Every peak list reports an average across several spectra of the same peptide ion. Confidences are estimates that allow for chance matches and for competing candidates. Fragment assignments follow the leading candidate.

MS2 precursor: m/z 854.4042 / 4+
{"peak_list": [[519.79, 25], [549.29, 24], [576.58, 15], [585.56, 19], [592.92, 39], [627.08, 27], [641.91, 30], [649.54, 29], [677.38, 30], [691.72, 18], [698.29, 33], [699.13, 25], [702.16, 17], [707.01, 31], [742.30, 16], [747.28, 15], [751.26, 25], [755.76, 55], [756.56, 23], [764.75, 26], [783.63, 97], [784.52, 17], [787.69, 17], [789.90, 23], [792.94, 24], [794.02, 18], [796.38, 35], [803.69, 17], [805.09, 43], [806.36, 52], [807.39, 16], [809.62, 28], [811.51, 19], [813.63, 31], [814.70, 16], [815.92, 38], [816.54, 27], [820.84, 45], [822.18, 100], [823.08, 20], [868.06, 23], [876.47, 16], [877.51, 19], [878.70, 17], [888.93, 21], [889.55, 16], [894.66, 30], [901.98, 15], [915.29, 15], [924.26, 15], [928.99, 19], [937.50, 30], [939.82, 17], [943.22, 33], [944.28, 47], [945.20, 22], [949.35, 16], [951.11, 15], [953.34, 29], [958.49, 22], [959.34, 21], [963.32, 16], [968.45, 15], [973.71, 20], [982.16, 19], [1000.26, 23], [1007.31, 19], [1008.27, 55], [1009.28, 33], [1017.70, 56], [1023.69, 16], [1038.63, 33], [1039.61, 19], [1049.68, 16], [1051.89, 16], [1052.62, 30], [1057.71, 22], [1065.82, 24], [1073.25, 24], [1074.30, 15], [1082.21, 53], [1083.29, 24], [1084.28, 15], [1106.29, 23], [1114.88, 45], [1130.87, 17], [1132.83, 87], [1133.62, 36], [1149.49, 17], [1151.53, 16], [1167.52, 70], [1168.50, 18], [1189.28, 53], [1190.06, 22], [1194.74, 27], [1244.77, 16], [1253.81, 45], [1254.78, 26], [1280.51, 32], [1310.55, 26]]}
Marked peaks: 519.79 b9(2+); 796.38 b7; 876.47 b15(2+); 888.93 y15(2+); 1017.70 y17(2+); 1038.63 b9; 1039.61 b9 M+1; 1082.21 y18(2+); 1132.83 y19(2+); 1151.53 b10; 1189.28 y20(2+); 1253.81 y21(2+)
Shortlist: {"NKDNPNILEITEEQIY(+79.97)NSELGISDDNKTK": "unlikely", "NKDNPNILEITEEQIYNS(+79.97)ELGISDDNKTK": "unlikely", "NKDNPNILEITEEQIYNSELGIS(+79.97)DDNKTK": "unlikely", "NKDNPNILEITEEQIYNSELGISDDNKT(+79.97)K": "unlikely"}
Localization is not certain.

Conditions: The sample under study is from Plasmodium falciparum. Note that fragmentation was by CID. Fragments were measured at unit resolution, so match them within 0.5 m/z.